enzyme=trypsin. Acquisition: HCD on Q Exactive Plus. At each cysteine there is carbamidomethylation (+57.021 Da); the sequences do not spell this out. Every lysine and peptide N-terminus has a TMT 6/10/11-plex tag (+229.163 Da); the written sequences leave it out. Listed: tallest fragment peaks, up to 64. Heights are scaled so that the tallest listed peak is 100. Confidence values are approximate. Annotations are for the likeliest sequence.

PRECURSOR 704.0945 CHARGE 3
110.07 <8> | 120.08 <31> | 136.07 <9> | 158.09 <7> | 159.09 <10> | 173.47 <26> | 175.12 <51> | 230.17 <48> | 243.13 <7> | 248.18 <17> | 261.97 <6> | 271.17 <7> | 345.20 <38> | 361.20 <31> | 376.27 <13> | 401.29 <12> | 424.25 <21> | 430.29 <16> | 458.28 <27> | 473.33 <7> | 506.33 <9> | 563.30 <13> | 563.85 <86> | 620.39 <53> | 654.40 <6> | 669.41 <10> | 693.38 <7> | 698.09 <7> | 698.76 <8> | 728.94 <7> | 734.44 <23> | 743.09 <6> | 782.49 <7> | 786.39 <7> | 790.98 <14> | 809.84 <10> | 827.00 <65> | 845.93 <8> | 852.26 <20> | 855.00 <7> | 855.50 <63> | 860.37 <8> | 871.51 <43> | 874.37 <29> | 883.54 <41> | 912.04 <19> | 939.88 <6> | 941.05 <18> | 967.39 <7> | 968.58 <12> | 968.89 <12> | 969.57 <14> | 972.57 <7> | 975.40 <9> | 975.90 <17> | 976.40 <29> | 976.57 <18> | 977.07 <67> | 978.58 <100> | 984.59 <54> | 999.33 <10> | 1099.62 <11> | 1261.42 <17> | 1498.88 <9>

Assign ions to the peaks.
y1 +R 175.12, y3 +IL 401.29, y7 871.51, y8 +L 984.59, y9 +D 1099.62, y10(2+) +K 728.94, y12(2+) +PV 827.00, y13(2+) +I 883.54, b1 +D 345.20, b2 +I 458.28, b4 +PV 654.40, b5(2+) +K 506.33, b6(2+) +D 563.85, b7(2+) +L 620.39, b9(2+) +PM 734.44, b10(2+) +L 790.98, b11(2+) +E 855.50, b12(2+) +I 912.04, b13(2+) +L 968.58, y1-NH3 158.09, y2-NH3 271.17, a2 430.29, parent-H2O(3+) 698.09, internal-LE 243.13, internal-PVKD 669.41, internal-PVKDL 782.49, intact tag 230.17

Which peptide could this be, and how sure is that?
DIPVKDLPMLEILR, firm, 99%

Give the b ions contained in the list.
b1, b2, b4, b5, b6, b7, b9, b10, b11, b12 and b13.